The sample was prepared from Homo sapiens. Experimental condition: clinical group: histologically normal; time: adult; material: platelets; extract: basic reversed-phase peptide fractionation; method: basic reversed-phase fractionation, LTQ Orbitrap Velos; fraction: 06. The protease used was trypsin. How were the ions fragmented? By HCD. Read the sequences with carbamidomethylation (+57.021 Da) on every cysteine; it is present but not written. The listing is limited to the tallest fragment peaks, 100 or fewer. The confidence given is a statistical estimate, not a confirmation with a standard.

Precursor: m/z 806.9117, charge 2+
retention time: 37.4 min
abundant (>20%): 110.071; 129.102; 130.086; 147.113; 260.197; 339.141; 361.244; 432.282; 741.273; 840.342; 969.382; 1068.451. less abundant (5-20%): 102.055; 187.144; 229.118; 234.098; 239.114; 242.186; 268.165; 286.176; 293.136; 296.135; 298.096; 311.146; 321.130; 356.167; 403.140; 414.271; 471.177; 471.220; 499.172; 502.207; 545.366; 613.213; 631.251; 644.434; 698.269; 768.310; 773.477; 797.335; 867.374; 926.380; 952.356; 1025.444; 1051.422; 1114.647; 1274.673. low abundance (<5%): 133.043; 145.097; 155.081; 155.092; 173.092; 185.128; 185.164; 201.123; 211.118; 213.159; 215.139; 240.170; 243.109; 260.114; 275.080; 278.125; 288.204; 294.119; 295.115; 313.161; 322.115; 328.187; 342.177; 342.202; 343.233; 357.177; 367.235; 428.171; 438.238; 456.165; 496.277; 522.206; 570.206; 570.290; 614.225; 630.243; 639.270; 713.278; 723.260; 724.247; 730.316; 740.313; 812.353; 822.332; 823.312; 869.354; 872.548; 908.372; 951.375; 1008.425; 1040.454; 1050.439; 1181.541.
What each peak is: 147.113 [y1 +K], 260.197 [y2 +L], 361.244 [y3 +T], 432.282 [y4 +A], 545.366 [y5 +I], 644.434 [y6 +V], 773.477 [y7 +E], 872.548 [y8 +V], 1114.647 [y10 +NQ], 1274.673 [y11 +C], 339.141 [b3 +(carb)-GTH], 499.172 [b4 +C], 613.213 [b5 +N], 741.273 [b6 +Q], 840.342 [b7 +V], 969.382 [b8 +E], 1068.451 [b9 +V], 1181.541 [b10 +I], 129.102 [y1-18], 130.086 [y1-17], 242.186 [y2-18], 343.233 [y3-18], 414.271 [y4-18], 321.130 [b3-18], 723.260 [b6-18], 724.247 [b6-17], 822.332 [b7-18], 823.312 [b7-17], 951.375 [b8-18], 952.356 [b8-17], 1050.439 [b9-18], 1051.422 [b9-17], 311.146 [a3], 471.177 [a4], 713.278 [a6], 1040.454 [a9], 145.097 [int AT-28], 155.081 [int AT-18], 173.092 [int AT], 185.128 [int IA], 185.164 [int VI-28], 187.144 [int TL-28], 201.123 [int VE-28], 211.118 [int TH-28], 213.159 [int VI], 215.139 [int TL], 229.118 [int VE], 239.114 [int TH], 243.109 [int NQ], 268.165 [int IAT-18], 275.080 [int CN], 286.176 [int IAT], 298.096 [int HC], 328.187 [int VEV], 342.177 [int NQV], 342.202 [int EVI], 357.177 [int QVE], 403.140 [int CNQ], 471.220 [int NQVE], 502.207 [int CNQV], 102.055 [imm. E], 110.071 [imm. H], 133.043 [imm. C(cam)]
Candidate sequences:
1) (carb)-GTHCNQVEVIATLK 99%
Modifications: carbamylation on the N-terminus
Monoisotopic mass: 1611.8039 Da
Precursor mass error: +3.1 ppm
Matched intensity: 83%
Cleavages seen: 11 of 13
From protein: Platelet basic protein (PPBP, P02775)
Position in protein: 86-99
Protein's organism: Homo sapiens
Order not fixed by the main ion series: G1-H3